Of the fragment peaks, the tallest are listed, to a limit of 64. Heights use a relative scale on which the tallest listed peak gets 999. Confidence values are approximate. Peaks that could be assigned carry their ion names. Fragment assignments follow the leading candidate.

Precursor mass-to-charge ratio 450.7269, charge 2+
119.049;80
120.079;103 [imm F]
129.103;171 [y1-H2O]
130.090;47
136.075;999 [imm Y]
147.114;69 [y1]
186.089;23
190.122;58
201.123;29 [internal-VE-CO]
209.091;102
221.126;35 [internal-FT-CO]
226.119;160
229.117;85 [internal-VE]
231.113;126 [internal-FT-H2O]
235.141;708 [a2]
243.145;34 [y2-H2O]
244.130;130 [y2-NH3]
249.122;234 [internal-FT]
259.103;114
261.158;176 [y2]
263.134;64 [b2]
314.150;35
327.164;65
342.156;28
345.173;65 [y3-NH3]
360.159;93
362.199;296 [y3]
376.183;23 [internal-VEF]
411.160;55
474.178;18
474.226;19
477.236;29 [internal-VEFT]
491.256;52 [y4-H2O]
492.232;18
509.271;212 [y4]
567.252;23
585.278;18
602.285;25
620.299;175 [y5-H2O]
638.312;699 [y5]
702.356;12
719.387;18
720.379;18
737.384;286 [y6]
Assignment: YVEFTNK, 99%
Chemical formula: C42H61N9O13; Explained intensity: 82%; From protein: Angiotensin-converting enzyme (ACE, P12822); Location: 809-815; Order taken from the database: none

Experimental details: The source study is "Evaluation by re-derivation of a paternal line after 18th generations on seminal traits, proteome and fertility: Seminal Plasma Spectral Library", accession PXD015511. The sample was obtained from Oryctolagus cuniculus. Sample conditions: strain: paternal line R; material: seminal plasma; extract: 1D SDS-PAGE gel slices, in-gel trypsin digest. Cleavage enzyme: trypsin. What were the spectra measured on? TripleTOF 5600.